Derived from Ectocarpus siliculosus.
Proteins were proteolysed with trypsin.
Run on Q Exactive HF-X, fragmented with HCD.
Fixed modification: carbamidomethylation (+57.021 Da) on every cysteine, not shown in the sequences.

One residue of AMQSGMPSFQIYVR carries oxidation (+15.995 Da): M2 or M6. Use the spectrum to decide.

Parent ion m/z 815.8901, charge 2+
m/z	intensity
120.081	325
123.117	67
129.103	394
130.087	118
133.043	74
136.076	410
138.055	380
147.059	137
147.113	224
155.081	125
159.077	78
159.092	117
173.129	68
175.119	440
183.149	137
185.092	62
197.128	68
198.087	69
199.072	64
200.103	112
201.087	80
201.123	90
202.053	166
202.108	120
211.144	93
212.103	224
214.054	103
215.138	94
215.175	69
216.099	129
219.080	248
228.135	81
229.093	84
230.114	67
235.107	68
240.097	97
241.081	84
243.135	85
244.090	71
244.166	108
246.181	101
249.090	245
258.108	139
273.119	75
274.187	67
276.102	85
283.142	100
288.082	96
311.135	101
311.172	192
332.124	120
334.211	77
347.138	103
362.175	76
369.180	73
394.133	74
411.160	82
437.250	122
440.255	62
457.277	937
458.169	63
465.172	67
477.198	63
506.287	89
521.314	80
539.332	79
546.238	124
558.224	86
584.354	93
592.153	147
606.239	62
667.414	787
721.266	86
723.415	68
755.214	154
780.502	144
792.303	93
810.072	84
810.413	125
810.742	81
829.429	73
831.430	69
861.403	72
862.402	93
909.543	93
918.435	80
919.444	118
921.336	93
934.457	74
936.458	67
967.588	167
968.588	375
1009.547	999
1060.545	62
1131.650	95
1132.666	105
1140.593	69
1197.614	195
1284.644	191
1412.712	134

What is seen for b2+ at 219.080, y10+ at 1197.614 and y11+ at 1284.644 fits M2 and does not fit M6. The site is M2: AM(ox)QSGMPSFQIYVR.

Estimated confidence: 99%
Assignments: 175.119 y1+; 274.187 y2+; 437.250 y3+; 1009.547 y8+; 1140.593 y9+; 1197.614 y10+; 1284.644 y11+; 1412.712 y12+; 219.080 b2+; 347.138 b3+; 155.081 b2-CH4SO+; 283.142 b3-CH4SO+; 273.119 int. QSG; 276.102 int. SGM; 120.081 imm. F; 136.076 imm. Y